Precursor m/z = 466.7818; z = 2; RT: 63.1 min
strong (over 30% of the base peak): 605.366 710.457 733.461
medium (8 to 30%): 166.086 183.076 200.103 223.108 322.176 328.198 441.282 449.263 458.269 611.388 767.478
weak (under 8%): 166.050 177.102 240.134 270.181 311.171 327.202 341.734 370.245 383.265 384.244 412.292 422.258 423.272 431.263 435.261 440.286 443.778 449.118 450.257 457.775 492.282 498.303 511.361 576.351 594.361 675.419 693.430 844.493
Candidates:
* AQKIGIVGF, secure, 99%
Calculated mass: 931.5491 Da
Bonds covered: 8 of 8
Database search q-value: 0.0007
Protein match: Carboxymethylenebutenolidase homolog (CMBL, Q96DG6)
Protein's organism: Homo sapiens
Observed mass: 931.549 Da
Order not fixed by the main ion series: none
Peak annotations: 166.086 (y1); 183.076 (b2-NH3); 200.103 (b2); 223.108 (y2); 270.181 (int GIV); 311.171 (b3-NH3); 322.176 (y3); 327.202 (int GIVG); 328.198 (b3); 370.245 (int QKI); 383.265 (int IGIV); 384.244 (b8^2+); 412.292 (int KIGI); 423.272 (b4-H2O); 431.263 (y8^2+); 435.261 (y4); 441.282 (b4); 457.775 (prec-H2O^2+); 458.269 (prec-NH3^2+); 492.282 (y5); 498.303 (b5); 594.361 (b6-NH3); 605.366 (y6); 611.388 (b6); 693.430 (b7-NH3); 710.457 (b7); 733.461 (y7); 767.478 (b8); 844.493 (y8-NH3)

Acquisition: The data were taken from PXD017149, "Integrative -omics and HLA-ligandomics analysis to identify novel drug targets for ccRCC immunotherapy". Taxonomy: Homo sapiens. HLA ligandomics of clear cell renal cell carcinoma tumors, paired non-tumor kidney tissue and benign tissues was used to find tumor-exclusive HLA-presented peptides. These were intersected with ccRCC-enriched pathway genes from transcriptomics to propose immunotherapy targets. No protease digestion was performed before the peptides were measured. The mass spectrometer used was LTQ Orbitrap, with CID as the fragmentation method.